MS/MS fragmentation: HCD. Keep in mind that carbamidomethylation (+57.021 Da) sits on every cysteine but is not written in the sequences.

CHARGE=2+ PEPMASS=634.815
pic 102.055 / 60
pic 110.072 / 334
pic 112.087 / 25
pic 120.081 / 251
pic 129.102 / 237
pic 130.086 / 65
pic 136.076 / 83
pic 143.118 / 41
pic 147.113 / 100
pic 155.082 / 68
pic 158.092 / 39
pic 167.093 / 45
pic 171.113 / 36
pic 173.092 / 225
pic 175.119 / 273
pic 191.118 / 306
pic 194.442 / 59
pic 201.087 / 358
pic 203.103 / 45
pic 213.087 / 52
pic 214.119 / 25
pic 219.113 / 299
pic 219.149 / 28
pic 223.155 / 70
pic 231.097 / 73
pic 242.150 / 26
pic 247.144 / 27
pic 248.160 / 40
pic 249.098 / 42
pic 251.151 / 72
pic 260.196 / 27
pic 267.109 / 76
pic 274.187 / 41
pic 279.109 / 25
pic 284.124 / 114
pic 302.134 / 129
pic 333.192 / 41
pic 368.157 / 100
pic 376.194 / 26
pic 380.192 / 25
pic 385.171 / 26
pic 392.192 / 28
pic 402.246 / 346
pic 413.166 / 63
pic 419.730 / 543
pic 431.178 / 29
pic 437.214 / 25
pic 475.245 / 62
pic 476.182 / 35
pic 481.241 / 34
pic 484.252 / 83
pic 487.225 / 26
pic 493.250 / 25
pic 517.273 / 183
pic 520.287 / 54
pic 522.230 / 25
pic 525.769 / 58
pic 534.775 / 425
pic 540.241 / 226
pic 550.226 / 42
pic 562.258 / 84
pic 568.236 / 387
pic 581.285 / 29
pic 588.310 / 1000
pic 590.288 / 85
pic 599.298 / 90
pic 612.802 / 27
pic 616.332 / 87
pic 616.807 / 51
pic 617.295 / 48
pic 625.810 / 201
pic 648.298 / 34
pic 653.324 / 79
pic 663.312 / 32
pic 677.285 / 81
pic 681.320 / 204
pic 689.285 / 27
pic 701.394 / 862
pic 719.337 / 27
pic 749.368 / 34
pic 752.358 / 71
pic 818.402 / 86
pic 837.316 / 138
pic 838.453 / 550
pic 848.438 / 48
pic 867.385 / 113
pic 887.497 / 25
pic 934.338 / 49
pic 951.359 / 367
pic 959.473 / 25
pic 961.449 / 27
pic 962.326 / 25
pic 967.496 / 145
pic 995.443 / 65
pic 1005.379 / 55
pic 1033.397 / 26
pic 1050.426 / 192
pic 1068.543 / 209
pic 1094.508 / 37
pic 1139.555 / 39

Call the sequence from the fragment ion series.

A neutral mass of 1267.615 Da follows from the precursor at m/z 634.815 with charge 2+.

From a start of water plus a proton (19.018), the y ions read from the C-terminal end:
y1 175.119: +156.101 = R
y2 274.187: +99.068 = V
y3 402.246: +128.059 = Q
y4 517.273: +115.027 = D
y5 588.310: +71.037 = A
y6 701.394: +113.084 = L/I
y7 838.453: +137.059 = H
y8 967.496: +129.043 = tentatively E
y9 1068.543: +101.047 = T
Final y -> MH+: 200.08 = a gap, perhaps A + E

Starting from a proton (1.007), the b series reads from the N-terminus:
b2 201.087: +200.080 = a gap, perhaps A + E
b3 302.134: +101.047 = T
b4 431.178: +129.044 = tentatively E
b5 568.236: +137.058 = H
b6 681.320: +113.084 = L/I
b7 752.358: +71.038 = A
b8 867.385: +115.027 = D
b9 995.443: +128.058 = Q
b10 1094.508: +99.065 = V
Remainder from the last b ion to MH+ minus water: 156.10 = R

Reading, N- to C-terminus: (200.080 Da)T(129.044 Da)HLADQVR (unresolved stretches are given as masses). L = Leu or Ile.

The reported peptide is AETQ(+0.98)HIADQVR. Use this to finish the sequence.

200.080 = AE (calculated 200.080)
129.044 = Q(+0.98) (calculated 129.043)
The whole peptide comes to 1267.616 Da, against 1267.615 measured.

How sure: 99%
Labelled peaks: 102.06 (imm(E)), 110.07 (imm(H)), 112.09 (imm(R-NH3)), 158.09 (y1-NH3), 173.09 (a2), 175.12 (y1), 201.09 (b2), 203.10 (internal ET-CO), 213.09 (internal ET-H2O), 223.16 (internal HI-CO), 231.10 (internal ET), 251.15 (internal HI), 267.11 (internal Q(+0.98)H), 274.19 (y2), 284.12 (b3-H2O), 302.13 (b3), 368.16 (internal TQ(+0.98)H), 380.19 (internal Q(+0.98)HI), 402.25 (y3), 413.17 (b4-H2O), 419.73 (y7++), 431.18 (b4), 437.21 (internal HIAD), 475.25 (y8-H2O++), 481.24 (internal TQ(+0.98)HI), 484.25 (y8++), 517.27 (y4), 525.77 (y9-H2O++), 534.78 (y9++), 540.24 (a5), 550.23 (b5-H2O), 568.24 (b5), 588.31 (y5), 590.29 (y10-H2O++), 599.30 (y10++), 625.81 (p-H2O++), 653.32 (a6), 663.31 (b6-H2O), 681.32 (b6), 701.39 (y6), 752.36 (b7), 838.45 (y7), 867.39 (b8), 967.50 (y8), 995.44 (b9), 1068.54 (y9), 1094.51 (b10)